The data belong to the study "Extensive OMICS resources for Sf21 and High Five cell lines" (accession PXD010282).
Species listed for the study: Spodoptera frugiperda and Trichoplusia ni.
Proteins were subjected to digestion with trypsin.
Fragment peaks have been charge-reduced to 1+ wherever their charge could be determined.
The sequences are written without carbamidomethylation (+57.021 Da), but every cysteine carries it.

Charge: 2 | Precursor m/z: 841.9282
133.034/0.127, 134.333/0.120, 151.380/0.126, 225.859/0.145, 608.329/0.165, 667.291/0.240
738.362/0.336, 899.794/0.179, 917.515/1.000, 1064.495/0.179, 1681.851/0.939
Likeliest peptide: GEANASHVPSPNIVYK
P(correct): 60%
What each peak is:
667.29 → b7
917.52 → y8